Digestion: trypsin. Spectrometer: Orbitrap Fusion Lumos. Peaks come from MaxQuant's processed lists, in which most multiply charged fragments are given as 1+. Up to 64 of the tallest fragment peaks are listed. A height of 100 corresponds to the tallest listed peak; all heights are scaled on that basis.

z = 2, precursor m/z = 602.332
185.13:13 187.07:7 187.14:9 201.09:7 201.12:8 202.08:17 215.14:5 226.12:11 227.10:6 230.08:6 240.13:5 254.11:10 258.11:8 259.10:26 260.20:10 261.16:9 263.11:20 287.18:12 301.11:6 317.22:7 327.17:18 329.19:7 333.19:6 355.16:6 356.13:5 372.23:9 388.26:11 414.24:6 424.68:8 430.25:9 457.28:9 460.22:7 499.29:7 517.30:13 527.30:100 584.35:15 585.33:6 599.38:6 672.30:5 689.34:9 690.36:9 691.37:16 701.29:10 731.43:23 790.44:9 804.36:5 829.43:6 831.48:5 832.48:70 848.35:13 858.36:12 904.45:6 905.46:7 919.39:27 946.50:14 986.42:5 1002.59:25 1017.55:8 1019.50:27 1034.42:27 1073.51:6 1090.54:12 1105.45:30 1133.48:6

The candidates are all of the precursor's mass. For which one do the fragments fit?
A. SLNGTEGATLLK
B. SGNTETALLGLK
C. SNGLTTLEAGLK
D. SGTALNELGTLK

C, i.e. SNGLTTLEAGLK.

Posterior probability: 0.99
Identified fragments:
202.08 → b(2)
258.11 → EAG internal
259.10 → b(3)
260.20 → y(2)
317.22 → y(3)
355.16 → b(4)-NH3
388.26 → y(4)
499.29 → y(5)-H2O
517.30 → y(5)
731.43 → y(7)
832.48 → y(8)
1002.59 → y(10)